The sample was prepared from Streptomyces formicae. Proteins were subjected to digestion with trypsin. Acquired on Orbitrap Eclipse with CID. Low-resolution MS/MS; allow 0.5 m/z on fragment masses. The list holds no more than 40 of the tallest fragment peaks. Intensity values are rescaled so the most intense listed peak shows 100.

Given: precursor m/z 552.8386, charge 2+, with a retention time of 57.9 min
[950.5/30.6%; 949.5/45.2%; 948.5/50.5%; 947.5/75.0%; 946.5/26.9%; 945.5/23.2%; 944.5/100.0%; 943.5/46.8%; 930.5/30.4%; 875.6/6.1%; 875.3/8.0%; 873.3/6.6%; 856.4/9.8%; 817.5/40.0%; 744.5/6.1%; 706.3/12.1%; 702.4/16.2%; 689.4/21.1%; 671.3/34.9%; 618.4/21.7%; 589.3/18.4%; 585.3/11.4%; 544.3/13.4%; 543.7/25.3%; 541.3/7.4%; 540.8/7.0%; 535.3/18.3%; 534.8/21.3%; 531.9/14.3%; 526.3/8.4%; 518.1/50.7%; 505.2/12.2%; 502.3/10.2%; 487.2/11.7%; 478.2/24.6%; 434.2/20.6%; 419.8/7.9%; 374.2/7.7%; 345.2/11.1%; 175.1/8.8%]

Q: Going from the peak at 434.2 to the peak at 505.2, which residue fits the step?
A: The gap is 71.0, which matches alanine (A), residue mass 71.0.

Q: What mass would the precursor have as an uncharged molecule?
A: Neutral mass = 2 × (m/z − 1.00728) = 1103.663 Da.

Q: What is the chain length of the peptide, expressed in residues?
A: Peptide length = 7 residues.

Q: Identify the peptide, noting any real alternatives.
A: (tmtpro)-EALAQLR, 99%

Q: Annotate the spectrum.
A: 175.1 -> y1 | 671.3 -> y6 | 434.2 -> b1 | 505.2 -> b2 | 618.4 -> b3 | 689.4 -> b4 | 817.5 -> b5 | 930.5 -> b6 | 487.2 -> y4 or b2-H2O | 543.7 -> precursor-H2O 2+

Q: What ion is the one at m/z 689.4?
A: m/z 689.4 is due to b4, that is, the first 4 residues (EALA), charge 1+.